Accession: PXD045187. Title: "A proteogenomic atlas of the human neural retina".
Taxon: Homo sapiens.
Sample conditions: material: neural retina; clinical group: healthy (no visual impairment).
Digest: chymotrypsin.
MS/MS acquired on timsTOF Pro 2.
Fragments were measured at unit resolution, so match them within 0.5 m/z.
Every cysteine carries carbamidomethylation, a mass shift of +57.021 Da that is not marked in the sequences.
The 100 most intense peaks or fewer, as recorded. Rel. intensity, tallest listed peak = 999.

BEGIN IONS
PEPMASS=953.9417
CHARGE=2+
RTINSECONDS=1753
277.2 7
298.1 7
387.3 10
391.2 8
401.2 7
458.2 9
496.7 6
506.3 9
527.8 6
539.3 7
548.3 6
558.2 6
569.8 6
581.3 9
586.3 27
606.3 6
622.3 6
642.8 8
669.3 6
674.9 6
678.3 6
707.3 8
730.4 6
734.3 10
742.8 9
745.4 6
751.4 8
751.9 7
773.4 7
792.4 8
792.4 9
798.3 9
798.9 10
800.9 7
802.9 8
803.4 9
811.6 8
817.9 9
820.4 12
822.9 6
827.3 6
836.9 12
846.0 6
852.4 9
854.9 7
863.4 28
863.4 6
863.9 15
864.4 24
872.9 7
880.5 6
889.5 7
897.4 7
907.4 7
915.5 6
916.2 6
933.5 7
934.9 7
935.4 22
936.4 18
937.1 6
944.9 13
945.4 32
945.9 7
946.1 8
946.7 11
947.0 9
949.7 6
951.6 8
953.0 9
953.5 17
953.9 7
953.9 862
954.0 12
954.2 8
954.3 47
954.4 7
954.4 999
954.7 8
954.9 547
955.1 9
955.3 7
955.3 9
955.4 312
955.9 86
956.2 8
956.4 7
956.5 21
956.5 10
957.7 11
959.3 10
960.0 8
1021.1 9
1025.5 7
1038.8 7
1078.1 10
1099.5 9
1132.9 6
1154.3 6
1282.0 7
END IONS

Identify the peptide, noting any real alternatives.
1. RSFDSNLDGTLDFKEY 99%

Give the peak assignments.
391.2 -> b3, 506.3 -> b4, 586.3 -> y4, 707.3 -> b6, 792.4 -> a7, 803.4 -> b7-NH3, 820.4 -> b7, 863.4 -> b15 2+, 897.4 -> y7-H2O, 915.5 -> y7, 935.4 -> b8, 944.9 -> p-H2O 2+

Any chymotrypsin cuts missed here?
The missed-cleavage count is 4, with no cut after F3, L7, L11 and F13.

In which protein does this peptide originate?
Recoverin (RCVRN, P35243), residues 71 to 86.